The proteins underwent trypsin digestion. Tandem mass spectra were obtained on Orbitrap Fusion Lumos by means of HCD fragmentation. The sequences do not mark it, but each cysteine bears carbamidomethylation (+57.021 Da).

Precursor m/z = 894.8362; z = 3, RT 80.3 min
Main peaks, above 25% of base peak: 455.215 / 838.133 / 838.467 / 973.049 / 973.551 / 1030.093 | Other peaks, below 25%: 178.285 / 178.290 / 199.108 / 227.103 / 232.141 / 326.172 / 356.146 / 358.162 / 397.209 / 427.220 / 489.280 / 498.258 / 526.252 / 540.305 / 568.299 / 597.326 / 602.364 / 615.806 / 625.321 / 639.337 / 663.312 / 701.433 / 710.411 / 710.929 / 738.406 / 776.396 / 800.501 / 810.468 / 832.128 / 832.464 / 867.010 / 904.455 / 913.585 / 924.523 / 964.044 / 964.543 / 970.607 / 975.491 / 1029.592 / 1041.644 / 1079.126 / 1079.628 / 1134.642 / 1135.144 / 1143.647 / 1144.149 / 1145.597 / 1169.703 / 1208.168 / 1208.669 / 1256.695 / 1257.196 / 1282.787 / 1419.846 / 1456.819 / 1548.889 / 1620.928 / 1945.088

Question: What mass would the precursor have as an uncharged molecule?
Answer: Applying (m/z − 1.00728) × 3 yields 2681.487 Da.

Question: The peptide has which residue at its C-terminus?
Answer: Arginine, R.

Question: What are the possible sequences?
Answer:
- GLPEEVIPDLAEHLQAGIVVLGTVGR (0.99)

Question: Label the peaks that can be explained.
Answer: y2 at 232.14 | int IPD at 326.17 | int PEE at 356.15 | int EEV at 358.16 | b4 at 397.21 | int PEEV at 455.22 | y5 at 489.28 | a5 at 498.26 | b5 at 526.25 | int PEEVI at 568.30 | a6 at 597.33 | y6 at 602.36 | b6 at 625.32 | int PDLAEH at 663.31 | y7 at 701.43 | a7 at 710.41 | b7 at 738.41 | y8 at 800.50 | y16 2+ at 810.47 | y24 3+ at 838.13 | y24 3+ M+1 at 838.47 | y17 2+ at 867.01 | y9 at 913.59 | y18 2+ at 924.52 | y19-H2O 2+ at 964.04 | y19-NH3 2+ at 964.54 | y10 at 970.61 | y19 2+ at 973.05 | y19 2+ M+1 at 973.55 | y20 2+ at 1029.59 | y20 2+ M+1 at 1030.09 | y11 at 1041.64 | y21 2+ at 1079.13 | y21 2+ M+1 at 1079.63 | y22-H2O 2+ at 1134.64 | y22-NH3 2+ at 1135.14 | y22 2+ at 1143.65 | y22 2+ M+1 at 1144.15 | y12 at 1169.70 | y23 2+ at 1208.17 | y23 2+ M+1 at 1208.67 | y24 2+ at 1256.70 | y24 2+ M+1 at 1257.20 | y13 at 1282.79 | y14 at 1419.85 | y15 at 1548.89 | y19 at 1945.09